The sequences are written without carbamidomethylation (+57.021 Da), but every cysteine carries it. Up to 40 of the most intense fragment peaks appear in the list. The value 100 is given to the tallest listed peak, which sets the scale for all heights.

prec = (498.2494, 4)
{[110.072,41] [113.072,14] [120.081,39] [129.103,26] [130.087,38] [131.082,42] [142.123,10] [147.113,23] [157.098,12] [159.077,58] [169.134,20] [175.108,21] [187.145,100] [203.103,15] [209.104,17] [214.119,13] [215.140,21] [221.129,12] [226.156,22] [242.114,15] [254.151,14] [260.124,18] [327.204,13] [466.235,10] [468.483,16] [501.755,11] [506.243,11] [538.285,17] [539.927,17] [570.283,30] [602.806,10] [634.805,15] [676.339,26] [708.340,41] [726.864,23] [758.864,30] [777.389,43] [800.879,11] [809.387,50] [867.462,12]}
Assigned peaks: H immonium 110.072, F immonium 120.081, y1-18 129.103, y1-17 130.087, a2 131.082, y1 147.113, b2 159.077, int TT-28 175.108, int TI-28 187.145, int TT 203.103, int HA 209.104, int TI 215.140, b3-18 242.114, b3 260.124, y7^2+ 466.235, y8^2+ 501.755, y12^3+ 506.243, y9-64^2+ 538.285, y13^3+ 539.927, y9^2+ 570.283, y10-64^2+ 602.806, y10^2+ 634.805, y11-64^2+ 676.339, y11^2+ 708.340, y12-64^2+ 726.864, y12^2+ 758.864, y13-64^2+ 777.389, y13-17^2+ 800.879, y13^2+ 809.387, y7-64 867.462
Ranked matches:
- TGTITTFEHAHNM[Oxidation]RVMK | 60%
- TGTITTFEHAHNMRVM[Oxidation]K | 35%
Too few site-determining ions to place the modification firmly.
Protein match: Elongation factor 2 (EEF2, P13639)
Position in protein: 482-498

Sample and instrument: Sample source (organism): Homo sapiens. Experimental condition: method: Q Exactive, LC-MS/MS. Digestion: trypsin. Fragmentation | HCD.